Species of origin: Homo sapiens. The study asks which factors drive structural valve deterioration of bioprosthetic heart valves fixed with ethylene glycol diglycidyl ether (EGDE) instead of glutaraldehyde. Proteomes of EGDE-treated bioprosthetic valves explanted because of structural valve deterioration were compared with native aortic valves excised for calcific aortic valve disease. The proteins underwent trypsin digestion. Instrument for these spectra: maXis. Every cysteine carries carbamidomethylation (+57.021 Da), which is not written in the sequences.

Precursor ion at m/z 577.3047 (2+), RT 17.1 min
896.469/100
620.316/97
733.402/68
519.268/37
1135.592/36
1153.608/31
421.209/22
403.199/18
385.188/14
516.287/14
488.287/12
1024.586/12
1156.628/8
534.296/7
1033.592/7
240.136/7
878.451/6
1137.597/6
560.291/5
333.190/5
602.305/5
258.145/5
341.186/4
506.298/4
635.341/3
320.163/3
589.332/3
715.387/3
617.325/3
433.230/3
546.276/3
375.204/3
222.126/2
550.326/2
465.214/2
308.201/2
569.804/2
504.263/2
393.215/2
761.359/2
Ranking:
- EKYLTWASR [secure]
Modified residues: none
Monoisotopic mass: 1152.5928 Da
Observed mass: 1152.595 Da
Order not fixed by the main ion series: E1-K2, A7-R9
Peaks accounted for:
  240.136 b_2-H2O
  258.145 b_2
  333.190 y_3
  393.215 a_3
  403.199 b_3-H2O
  421.209 b_3
  506.298 a_4
  516.287 b_4-H2O
  519.268 y_4
  534.296 b_4
  602.305 y_5-H2O
  617.325 b_5-H2O
  620.316 y_5
  635.341 b_5
  715.387 y_6-H2O
  733.402 y_6
  878.451 y_7-H2O
  896.469 y_7
  1153.608 parent